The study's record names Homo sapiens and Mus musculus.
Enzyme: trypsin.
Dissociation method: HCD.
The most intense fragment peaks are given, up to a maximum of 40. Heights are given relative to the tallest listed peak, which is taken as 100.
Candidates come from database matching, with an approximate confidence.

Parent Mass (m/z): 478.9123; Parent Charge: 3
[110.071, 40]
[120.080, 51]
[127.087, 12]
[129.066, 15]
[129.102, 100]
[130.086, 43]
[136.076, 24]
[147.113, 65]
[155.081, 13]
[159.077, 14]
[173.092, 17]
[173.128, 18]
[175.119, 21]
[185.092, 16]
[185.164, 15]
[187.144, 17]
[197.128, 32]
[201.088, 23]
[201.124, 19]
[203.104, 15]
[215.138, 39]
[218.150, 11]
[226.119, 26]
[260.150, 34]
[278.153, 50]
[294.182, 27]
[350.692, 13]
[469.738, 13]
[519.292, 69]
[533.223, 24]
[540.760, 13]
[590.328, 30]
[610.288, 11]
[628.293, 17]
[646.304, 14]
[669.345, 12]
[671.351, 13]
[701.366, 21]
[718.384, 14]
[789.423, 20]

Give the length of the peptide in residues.
It contains 15 residues.

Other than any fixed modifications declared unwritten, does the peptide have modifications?
The answer is no.

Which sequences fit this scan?
TTASGDLAQAPGAFK
P(correct): 99%
Next best: none close

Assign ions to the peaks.
imm F at 120.08, internal-PG-CO at 127.09, internal-GA at 129.07, y1-H2O at 129.10, y1-NH3 at 130.09, y1 at 147.11, internal-PG at 155.08, internal-AS at 159.08, internal-TA at 173.09, b2-H2O at 185.09, b2 at 203.10, internal-APG at 226.12, y5^2 at 260.15, y2 at 294.18, y5 at 519.29, b6 at 533.22, y6 at 590.33, b7-H2O at 628.29, b7 at 646.30, y7-NH3 at 701.37, y7 at 718.38, y8 at 789.42

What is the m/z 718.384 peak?
m/z 718.384 represents y7, namely the last 7 residues (QAPGAFK), charge 1+.

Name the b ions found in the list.
b2, b6 and b7.

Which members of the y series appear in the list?
y1, y2, y5, y6, y7 and y8.

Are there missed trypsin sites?
No.